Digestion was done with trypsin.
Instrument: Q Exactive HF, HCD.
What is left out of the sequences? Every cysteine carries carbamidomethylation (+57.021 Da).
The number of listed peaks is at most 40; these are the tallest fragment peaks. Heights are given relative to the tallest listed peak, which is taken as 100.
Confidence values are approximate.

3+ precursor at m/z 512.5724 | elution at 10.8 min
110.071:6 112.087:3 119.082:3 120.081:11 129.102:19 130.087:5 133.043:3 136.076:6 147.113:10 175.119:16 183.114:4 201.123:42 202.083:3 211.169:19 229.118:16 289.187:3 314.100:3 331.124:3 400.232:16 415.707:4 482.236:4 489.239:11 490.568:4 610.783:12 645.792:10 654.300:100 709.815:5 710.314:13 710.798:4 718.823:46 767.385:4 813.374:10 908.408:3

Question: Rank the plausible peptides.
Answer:
* VESNEFCNRPQR, probability 0.99

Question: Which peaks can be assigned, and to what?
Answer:
| m/z | ion |
|---|---|
| 175.119 | y1 |
| 400.232 | y3 |
| 415.707 | y6++ |
| 489.239 | y7++ |
| 610.783 | y9++ |
| 654.300 | y10++ |
| 718.823 | y11++ |
| 229.118 | b2 |
| 813.374 | y6-NH3 |
| 645.792 | y10-NH3++ |
| 709.815 | y11-H2O++ |
| 710.314 | y11-NH3++ |
| 201.123 | a2 |
| 202.083 | internal-SN |
| 331.124 | internal-ESN |
| 112.087 | R-NH3 immonium |
| 120.081 | F immonium |
| 133.043 | C(cam) immonium |

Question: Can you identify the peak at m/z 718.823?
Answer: m/z 718.823 is y11++: the last 11 residues (ESNEFCNRPQR), charge 2+.

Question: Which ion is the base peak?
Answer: m/z 654.300 is y10++: the last 10 residues (SNEFCNRPQR), charge 2+.

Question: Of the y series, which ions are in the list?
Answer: y1, y3, y6, y7, y9, y10 and y11.

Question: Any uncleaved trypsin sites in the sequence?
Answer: No.